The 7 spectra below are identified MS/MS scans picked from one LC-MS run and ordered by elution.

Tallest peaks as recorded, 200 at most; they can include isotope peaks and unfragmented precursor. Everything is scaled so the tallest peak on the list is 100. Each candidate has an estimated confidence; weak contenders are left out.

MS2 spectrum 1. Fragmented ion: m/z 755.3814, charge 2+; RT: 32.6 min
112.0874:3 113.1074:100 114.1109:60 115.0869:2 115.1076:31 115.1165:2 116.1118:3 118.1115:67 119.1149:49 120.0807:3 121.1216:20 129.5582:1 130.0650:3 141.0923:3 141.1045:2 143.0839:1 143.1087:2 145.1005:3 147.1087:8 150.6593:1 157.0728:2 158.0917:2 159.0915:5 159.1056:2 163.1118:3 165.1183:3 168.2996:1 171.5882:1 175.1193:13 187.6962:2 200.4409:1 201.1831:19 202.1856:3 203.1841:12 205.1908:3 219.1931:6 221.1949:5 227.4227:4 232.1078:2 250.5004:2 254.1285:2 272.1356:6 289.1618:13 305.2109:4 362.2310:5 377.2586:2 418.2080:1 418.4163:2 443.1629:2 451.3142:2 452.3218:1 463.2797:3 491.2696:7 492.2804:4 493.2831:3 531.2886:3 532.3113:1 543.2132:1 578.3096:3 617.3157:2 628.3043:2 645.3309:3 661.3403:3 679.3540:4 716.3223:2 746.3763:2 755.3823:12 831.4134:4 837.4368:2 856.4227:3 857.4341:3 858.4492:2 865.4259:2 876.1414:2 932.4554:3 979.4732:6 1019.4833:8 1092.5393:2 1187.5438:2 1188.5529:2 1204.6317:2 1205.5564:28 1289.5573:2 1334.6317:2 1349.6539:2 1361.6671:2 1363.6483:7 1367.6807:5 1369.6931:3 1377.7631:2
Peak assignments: immonium R-NH3 (112.0874); reporter ion (113.1074); reporter ion (114.1109); reporter ion (115.1076); reporter ion (115.1165); reporter ion (116.1118); reporter ion (118.1115); reporter ion (119.1149); reporter ion (121.1216); y1-NH3 (158.0917); immonium W (159.0915); y1 (175.1193); y2-NH3 (272.1356); y2 (289.1618); tag ion (305.2109); b1 (362.2310); y3 (418.2080); a2 (463.2797); b2 (491.2696); y4 (531.2886); b3 (578.3096); y5-NH3 (628.3043); y5 (645.3309); b4-H2O (661.3403); b4 (679.3540); precursor-H2O++ (746.3763); precursor++ (755.3823); y6 (831.4134); a5 (837.4368); b5 (865.4259); y7 (932.4554); b6 (979.4732); y8 (1019.4833); b7 (1092.5393)
Top candidate: (itraq8)-GESTWNLENR (99%)
Matched intensity: 70%; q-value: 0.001; Order taken from the database: none

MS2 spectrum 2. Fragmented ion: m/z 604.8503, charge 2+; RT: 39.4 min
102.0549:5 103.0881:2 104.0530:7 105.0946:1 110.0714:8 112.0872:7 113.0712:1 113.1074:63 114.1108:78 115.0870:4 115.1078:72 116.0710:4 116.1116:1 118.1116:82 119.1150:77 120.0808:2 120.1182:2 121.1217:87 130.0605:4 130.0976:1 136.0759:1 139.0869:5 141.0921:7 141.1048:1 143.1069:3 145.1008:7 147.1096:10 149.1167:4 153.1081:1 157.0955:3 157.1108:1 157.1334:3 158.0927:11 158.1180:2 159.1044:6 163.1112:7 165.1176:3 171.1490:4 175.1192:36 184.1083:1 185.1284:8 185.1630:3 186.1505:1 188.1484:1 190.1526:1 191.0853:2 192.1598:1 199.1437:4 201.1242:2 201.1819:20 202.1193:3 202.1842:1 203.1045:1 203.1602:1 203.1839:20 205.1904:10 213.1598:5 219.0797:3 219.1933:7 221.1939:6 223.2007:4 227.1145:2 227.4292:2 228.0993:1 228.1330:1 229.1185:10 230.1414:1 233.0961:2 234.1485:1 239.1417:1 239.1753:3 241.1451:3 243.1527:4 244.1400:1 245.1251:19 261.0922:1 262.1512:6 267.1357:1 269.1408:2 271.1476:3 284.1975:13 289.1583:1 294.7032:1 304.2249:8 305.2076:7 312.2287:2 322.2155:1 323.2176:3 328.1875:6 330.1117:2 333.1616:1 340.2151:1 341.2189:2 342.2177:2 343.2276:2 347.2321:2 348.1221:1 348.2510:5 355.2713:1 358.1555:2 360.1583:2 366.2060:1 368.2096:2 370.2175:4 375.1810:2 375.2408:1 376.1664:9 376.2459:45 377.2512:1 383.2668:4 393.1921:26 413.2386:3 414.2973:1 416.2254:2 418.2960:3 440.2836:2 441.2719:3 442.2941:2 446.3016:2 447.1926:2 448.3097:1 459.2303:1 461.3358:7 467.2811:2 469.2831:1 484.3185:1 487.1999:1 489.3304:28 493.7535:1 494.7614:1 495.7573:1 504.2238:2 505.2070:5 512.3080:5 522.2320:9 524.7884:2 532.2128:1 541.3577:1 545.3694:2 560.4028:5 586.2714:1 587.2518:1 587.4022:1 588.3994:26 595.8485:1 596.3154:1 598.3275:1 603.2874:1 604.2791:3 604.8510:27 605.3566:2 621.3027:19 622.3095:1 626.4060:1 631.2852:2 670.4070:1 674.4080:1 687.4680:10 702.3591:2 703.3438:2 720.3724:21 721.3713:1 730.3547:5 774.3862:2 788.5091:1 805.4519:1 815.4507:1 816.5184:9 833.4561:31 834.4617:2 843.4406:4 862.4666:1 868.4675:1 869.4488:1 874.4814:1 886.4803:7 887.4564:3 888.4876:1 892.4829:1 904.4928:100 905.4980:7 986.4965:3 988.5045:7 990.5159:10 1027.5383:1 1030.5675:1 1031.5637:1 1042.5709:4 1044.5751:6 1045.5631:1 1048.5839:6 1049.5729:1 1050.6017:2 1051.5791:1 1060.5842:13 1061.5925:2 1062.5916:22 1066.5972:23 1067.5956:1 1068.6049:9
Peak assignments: immonium E (102.0549); immonium M (104.0530); immonium R-NH3 (112.0872); reporter ion (113.1074); reporter ion (114.1108); reporter ion (115.1078); reporter ion (116.1116); reporter ion (118.1116); reporter ion (119.1150); reporter ion (120.1182); reporter ion (121.1217); y1-NH3 (158.0927); y1 (175.1192); y2-H2O (244.1400); y2-NH3 (245.1251); y2 (262.1512); internal LVV (312.2287); internal VVE (328.1875); internal EMS-H2O (330.1117); internal EMS (348.1221); a1 (348.2510); internal VEM (360.1583); y3-H2O (375.1810); y3-NH3 (376.1664); b1 (376.2459); b1 M+1 (377.2512); y3 (393.1921); internal LVVE (441.2719); internal VEMS (447.1926); internal VVEM (459.2303); a2 (461.3358); b2 (489.3304); y4-H2O (504.2238); y4-NH3 (505.2070); y4 (522.2320); a3 (560.4028); b3 (588.3994); precursor-H2O++ (595.8485); precursor++ (604.8510); precursor++ M+1 (605.3566); y5 (621.3027); y5 M+1 (622.3095); b4 (687.4680); y6-H2O (702.3591); y6-NH3 (703.3438); y6 (720.3724); y6 M+1 (721.3713); y7-H2O (815.4507); b5 (816.5184); y7 (833.4561); y7 M+1 (834.4617)
Top candidate: (itraq8)-ALVVEMSR (99%)
Matched intensity: 59%; Order taken from the database: none

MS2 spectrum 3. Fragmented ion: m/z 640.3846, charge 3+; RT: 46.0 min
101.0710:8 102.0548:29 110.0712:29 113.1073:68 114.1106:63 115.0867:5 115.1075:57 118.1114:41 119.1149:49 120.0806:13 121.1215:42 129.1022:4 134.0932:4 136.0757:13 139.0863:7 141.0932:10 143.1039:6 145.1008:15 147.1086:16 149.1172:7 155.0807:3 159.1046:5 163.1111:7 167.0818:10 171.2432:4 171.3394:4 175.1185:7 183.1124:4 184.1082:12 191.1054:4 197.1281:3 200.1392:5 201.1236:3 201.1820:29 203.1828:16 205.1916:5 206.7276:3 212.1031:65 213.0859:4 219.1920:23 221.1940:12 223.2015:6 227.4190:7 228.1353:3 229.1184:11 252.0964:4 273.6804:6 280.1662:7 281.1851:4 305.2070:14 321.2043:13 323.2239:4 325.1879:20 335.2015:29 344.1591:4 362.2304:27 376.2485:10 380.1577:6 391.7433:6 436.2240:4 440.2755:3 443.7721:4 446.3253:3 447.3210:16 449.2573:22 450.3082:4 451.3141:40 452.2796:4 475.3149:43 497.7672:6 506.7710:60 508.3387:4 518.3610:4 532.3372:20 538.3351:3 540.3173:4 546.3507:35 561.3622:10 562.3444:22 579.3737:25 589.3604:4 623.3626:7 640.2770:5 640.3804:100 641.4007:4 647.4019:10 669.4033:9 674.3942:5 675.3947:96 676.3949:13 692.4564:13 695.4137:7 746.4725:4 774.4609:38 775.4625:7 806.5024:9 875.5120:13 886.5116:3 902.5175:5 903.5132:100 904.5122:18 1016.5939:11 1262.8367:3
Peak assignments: immonium Q (101.0710); immonium E (102.0548); reporter ion (113.1073); reporter ion (114.1106); reporter ion (115.1075); reporter ion (118.1114); reporter ion (119.1149); reporter ion (121.1215); internal IPN (325.1879); b1 (362.2304); y5-NH3++ (443.7721); a2 (447.3210); y1 (451.3141); y5++ (452.2796); b2 (475.3149); a3 (518.3610); b3 (546.3507); y2-H2O (561.3622); y2-NH3 (562.3444); y2 (579.3737); precursor+++ (640.3804); a4 (647.4019); b4 (675.3947); b4 M+1 (676.3949); y3 (692.4564); b5 (774.4609); b5 M+1 (775.4625); y4 (806.5024); a6 (875.5120); b6 (903.5132); b6 M+1 (904.5122); b7 (1016.5939)
Top candidate: (itraq8)-GIAEVEIPNIQK(itraq8) (99%)
Matched intensity: 60%; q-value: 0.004; Order taken from the database: none

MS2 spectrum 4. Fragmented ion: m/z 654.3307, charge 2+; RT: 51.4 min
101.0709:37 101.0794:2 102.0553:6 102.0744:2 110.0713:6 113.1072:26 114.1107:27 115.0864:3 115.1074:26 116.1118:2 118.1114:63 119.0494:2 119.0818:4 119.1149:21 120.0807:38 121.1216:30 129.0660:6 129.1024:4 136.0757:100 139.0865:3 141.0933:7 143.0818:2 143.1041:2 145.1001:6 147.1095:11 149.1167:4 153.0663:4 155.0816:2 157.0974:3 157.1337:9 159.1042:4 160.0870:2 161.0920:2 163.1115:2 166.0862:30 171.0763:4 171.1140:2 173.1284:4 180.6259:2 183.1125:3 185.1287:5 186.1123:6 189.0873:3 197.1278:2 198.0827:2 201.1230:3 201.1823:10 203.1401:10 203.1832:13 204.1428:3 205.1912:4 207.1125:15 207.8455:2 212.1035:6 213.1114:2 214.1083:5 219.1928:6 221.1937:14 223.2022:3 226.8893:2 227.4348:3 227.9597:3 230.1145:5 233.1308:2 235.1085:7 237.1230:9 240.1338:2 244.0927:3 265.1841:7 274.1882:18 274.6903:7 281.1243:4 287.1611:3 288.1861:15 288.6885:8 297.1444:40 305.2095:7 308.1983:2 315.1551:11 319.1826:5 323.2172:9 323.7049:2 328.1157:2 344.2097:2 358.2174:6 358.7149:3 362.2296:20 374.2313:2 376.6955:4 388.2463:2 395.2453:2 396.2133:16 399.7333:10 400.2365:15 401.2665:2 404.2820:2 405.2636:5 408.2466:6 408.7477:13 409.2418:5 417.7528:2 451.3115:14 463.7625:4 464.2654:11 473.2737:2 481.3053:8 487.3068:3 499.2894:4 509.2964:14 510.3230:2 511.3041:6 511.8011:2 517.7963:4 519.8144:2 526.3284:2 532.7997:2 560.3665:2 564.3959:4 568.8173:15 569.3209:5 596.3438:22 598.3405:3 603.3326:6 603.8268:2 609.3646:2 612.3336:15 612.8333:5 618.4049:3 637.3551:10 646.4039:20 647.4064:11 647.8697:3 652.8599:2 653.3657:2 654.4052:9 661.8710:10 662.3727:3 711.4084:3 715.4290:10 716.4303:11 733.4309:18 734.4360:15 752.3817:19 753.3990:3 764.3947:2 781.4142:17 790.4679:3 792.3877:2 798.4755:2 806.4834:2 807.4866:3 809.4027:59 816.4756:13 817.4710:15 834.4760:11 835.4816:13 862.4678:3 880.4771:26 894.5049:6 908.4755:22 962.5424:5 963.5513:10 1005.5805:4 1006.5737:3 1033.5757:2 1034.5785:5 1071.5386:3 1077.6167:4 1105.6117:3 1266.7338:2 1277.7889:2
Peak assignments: immonium Q (101.0709); immonium Q M+1 (102.0744); reporter ion (113.1072); reporter ion (114.1107); reporter ion (115.1074); reporter ion (116.1118); reporter ion (118.1114); reporter ion (119.1149); reporter ion (121.1216); immonium Y (136.0757); y1 (166.0862); y2 (237.1230); tag ion (305.2095); b1 (362.2296); a2 (481.3053); b2 (509.2964); a3 (609.3646); b3 (637.3551); b4 (752.3817); b5-NH3 (792.3877); b5 (809.4027); a6 (880.4771); b6 (908.4755); b7 (1071.5386)
Top candidate: (itraq8)-GFQDGVYAF (99%)
Matched intensity: 38%; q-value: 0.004; Order taken from the database: none

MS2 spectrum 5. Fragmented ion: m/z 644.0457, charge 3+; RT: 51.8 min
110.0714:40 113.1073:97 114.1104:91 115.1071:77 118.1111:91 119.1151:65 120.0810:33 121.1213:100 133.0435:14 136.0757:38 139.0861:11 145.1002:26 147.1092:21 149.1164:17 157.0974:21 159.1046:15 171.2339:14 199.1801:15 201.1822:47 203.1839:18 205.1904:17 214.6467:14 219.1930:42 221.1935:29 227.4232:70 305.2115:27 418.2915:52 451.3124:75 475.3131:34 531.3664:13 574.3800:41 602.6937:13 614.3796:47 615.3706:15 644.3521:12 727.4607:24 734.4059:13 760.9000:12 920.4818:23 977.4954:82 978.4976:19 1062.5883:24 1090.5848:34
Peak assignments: reporter ion (113.1073); reporter ion (114.1104); reporter ion (115.1071); reporter ion (118.1111); reporter ion (119.1151); reporter ion (121.1213); immonium C(cam) (133.0435); immonium Y (136.0757); internal GV (157.0974); tag ion (305.2115); b1 (418.2915); y1 (451.3124); b2 (475.3131); b3 (574.3800); y2 (614.3796); y3 (727.4607); b4 (734.4059); b6 (920.4818); b7 (977.4954); b7 M+1 (978.4976); a8 (1062.5883); b8 (1090.5848)
Top candidate: (itraq8)-LGVC(cam)AN(deam)GLLIYK(itraq8) (98%)
Matched intensity: 69%; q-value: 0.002; Order taken from the database: A5-N6

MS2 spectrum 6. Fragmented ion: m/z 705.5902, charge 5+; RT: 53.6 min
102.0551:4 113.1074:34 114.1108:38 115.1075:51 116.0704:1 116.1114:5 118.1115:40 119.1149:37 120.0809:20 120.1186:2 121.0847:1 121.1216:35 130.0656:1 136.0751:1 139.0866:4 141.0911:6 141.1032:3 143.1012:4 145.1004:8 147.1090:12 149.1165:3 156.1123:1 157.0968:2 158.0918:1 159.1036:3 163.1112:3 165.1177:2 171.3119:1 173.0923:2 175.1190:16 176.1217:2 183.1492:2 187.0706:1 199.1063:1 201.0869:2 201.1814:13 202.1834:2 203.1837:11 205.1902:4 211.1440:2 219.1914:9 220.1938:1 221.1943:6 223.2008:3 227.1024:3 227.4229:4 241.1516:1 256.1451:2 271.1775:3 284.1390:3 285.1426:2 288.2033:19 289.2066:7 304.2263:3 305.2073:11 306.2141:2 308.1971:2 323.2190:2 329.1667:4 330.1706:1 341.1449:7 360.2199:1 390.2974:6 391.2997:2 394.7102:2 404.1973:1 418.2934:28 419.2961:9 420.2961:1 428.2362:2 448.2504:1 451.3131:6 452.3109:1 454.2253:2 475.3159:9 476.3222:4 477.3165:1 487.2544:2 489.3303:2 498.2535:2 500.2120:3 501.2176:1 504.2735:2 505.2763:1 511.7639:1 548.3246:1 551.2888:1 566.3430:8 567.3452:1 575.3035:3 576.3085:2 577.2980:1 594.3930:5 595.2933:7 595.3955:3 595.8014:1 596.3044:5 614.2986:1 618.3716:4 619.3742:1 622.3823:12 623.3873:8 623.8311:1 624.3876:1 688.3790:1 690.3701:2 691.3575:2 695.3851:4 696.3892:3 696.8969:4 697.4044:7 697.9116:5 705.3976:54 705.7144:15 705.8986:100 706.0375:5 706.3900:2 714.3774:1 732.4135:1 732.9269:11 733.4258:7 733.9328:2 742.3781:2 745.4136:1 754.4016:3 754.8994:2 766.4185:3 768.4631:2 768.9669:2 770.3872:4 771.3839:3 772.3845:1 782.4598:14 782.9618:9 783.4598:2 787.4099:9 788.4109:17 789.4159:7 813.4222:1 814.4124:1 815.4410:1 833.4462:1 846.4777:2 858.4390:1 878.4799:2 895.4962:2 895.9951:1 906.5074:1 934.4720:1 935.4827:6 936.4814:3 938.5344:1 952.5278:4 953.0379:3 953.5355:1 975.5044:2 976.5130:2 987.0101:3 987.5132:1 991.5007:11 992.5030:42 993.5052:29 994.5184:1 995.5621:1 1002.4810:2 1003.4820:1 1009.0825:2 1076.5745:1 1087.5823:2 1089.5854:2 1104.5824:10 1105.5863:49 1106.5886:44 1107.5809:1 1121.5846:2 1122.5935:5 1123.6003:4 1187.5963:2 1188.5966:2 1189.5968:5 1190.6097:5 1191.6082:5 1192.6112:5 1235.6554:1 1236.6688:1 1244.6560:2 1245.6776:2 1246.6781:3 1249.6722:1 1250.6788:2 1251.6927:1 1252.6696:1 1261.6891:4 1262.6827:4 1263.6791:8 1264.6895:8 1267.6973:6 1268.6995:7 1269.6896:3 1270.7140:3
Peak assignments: immonium E (102.0551); reporter ion (113.1074); reporter ion (114.1108); reporter ion (115.1075); reporter ion (116.1114); reporter ion (118.1115); reporter ion (119.1149); reporter ion (120.1186); reporter ion (121.1216); a1 (390.2974); a1 M+1 (391.2997); b1 (418.2934); b1 M+1 (419.2961); b1 M+2 (420.2961); y5-H2O++ (448.2504); y1 (451.3131); b2 (489.3303); y2-H2O (548.3246); y2 (566.3430); y2 M+1 (567.3452); b3 (618.3716); b3 M+1 (619.3742); y3 (695.3851); y3 M+1 (696.3892); b7++ (697.4044); b7++ M+1 (697.9116); b8++ (732.9269); b8++ M+1 (733.4258); b8++ M+2 (733.9328); y11++ (754.4016); y11++ M+1 (754.8994); y4 (766.4185); b9++ (782.4598); b9++ M+1 (782.9618); b9++ M+2 (783.4598); b5 (846.4777); b11++ (895.4962); b11++ M+1 (895.9951); b12++ (952.5278); b12++ M+1 (953.0379); b12++ M+2 (953.5355); b13++ (1009.0825)
Top candidate: (itraq8)-IAEIDK(itraq8)DAVPENLPPLTADFAEDK(itraq8) (99%)
Matched intensity: 32%; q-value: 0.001; Order taken from the database: I4-D5, K6-D7, P10-E11, P14-F20

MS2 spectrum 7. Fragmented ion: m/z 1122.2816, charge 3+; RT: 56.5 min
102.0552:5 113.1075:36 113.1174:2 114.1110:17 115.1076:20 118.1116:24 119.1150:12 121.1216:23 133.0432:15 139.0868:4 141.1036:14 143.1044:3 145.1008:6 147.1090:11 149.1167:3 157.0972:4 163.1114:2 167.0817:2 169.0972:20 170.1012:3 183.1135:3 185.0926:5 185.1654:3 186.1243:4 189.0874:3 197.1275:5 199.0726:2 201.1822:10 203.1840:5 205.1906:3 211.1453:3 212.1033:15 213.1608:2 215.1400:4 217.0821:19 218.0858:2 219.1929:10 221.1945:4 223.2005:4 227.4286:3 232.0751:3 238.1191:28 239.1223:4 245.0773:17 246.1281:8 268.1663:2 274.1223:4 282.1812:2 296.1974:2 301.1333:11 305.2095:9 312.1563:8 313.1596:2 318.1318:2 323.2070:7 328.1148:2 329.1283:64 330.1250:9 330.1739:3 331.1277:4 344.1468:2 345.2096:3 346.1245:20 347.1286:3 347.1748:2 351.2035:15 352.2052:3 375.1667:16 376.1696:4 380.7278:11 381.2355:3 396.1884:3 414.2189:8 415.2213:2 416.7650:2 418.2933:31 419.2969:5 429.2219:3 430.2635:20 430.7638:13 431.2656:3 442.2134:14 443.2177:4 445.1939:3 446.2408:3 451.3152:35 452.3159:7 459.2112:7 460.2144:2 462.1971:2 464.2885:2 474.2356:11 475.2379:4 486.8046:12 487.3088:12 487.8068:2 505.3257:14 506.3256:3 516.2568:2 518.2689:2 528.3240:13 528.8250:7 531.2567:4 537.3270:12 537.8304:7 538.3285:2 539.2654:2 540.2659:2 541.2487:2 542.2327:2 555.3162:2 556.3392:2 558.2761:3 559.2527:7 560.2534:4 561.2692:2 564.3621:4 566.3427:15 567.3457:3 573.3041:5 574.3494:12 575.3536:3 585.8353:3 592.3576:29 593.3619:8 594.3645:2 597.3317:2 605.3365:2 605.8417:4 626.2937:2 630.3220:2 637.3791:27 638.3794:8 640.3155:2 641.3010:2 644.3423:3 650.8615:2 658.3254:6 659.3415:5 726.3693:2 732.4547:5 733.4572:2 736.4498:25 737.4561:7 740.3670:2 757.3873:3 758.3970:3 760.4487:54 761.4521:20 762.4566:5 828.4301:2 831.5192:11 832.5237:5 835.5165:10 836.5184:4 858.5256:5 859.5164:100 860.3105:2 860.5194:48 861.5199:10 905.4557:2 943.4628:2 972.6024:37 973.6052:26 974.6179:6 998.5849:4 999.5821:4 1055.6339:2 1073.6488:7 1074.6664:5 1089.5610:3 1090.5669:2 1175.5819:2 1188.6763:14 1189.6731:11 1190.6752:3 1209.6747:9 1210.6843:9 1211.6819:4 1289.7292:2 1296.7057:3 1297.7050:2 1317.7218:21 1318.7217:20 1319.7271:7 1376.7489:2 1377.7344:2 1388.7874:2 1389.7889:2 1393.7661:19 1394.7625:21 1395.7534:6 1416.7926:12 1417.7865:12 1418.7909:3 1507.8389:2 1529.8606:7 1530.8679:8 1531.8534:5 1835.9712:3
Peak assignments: immonium E (102.0552); reporter ion (113.1075); reporter ion (113.1174); reporter ion (114.1110); reporter ion (115.1076); reporter ion (118.1116); reporter ion (119.1150); reporter ion (121.1216); immonium C(cam) (133.0432); internal PA-CO (141.1036); internal SP-CO (157.0972); internal SP-H2O (167.0817); internal PA (169.0972); internal PA M+1 (170.1012); internal SP (185.0926); internal VI-CO (185.1654); internal TD-CO (189.0874); internal IT-H2O (197.1275); internal TD-H2O (199.0726); internal IP (211.1453); internal PN (212.1033); internal VI (213.1608); internal IT (215.1400); internal TD (217.0821); internal TD M+1 (218.0858); internal AC(cam) (232.0751); internal DE (245.0773); internal C(cam)L-CO (246.1281); internal PAV (268.1663); internal C(cam)L (274.1223); internal IPA (282.1812); tag ion (305.2095); internal TDE-H2O (328.1148); internal PAC(cam) (329.1283); internal DEV (344.1468); internal TDE (346.1245); internal TDE M+1 (347.1286); internal PNY (375.1667); internal PNY M+1 (376.1696); internal PSPN (396.1884); b1 (418.2933); b1 M+1 (419.2969); internal IPAC(cam) (442.2134); internal IPAC(cam) M+1 (443.2177); internal TDEV (445.1939); y1 (451.3152); y1 M+1 (452.3159); internal SPNY (462.1971); internal PNYV (474.2356); internal PNYV M+1 (475.2379); b2 (505.3257); b2 M+1 (506.3256); internal PAC(cam)LP (539.2654); internal PAC(cam)LP M+1 (540.2659); internal PSPNY (559.2527); internal PSPNY M+1 (560.2534); a3 (564.3621); y2 (566.3427); y2 M+1 (567.3457); internal PNYVV (573.3041); b3-H2O (574.3494); b3-H2O M+1 (575.3536); b3 (592.3576); b3 M+1 (593.3619); b3 M+2 (594.3645); y8++ (605.3365); y8++ M+1 (605.8417); internal PAC(cam)LPS (626.2937); y3 (637.3791); y3 M+1 (638.3794); internal PNYVVA (644.3423); a5 (732.4547); a5 M+1 (733.4572); y4 (736.4498); y4 M+1 (737.4561); b5 (760.4487); b5 M+1 (761.4521); b5 M+2 (762.4566); a6 (831.5192); a6 M+1 (832.5237); y5 (835.5165); y5 M+1 (836.5184); b6 (859.5164); b6 M+1 (860.5194); b6 M+2 (861.5199); b7 (972.6024); b7 M+1 (973.6052); y6 (998.5849); y6 M+1 (999.5821); b8-H2O (1055.6339); b8 (1073.6488); b9 (1188.6763); b9 M+1 (1189.6731); b9 M+2 (1190.6752); y8 (1209.6747); y8 M+1 (1210.6843); y8 M+2 (1211.6819); a10 (1289.7292); y9 (1296.7057); y9 M+1 (1297.7050); b10 (1317.7218); b10 M+1 (1318.7217); b10 M+2 (1319.7271); y10-NH3 (1376.7489); y23-H2O++ (1377.7344); a11 (1388.7874); a11 M+1 (1389.7889); y10 (1393.7661); y10 M+1 (1394.7625); b11 (1416.7926); b11 M+1 (1417.7865); b11 M+2 (1418.7909); b12 (1529.8606); b12 M+1 (1530.8679)
Top candidate: (itraq8)-LSSPAVITDEVIPAC(cam)LPSPNYVVADK(itraq8) with an M+1 precursor (99%)
Matched intensity: 75%; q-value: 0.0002; Order taken from the database: P4-A5, P13-L16, P19-N20

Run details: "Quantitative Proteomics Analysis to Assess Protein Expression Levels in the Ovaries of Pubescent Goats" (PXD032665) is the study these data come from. Organism: Capra hircus. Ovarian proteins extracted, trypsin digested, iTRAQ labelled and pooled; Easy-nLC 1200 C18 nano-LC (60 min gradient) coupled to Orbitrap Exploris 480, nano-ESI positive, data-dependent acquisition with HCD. Recorded for this sample: strain: Anhui white goat; material: ovary; itraq mix: prepubertal and pubertal ovaries. Proteins were cut into peptides with trypsin.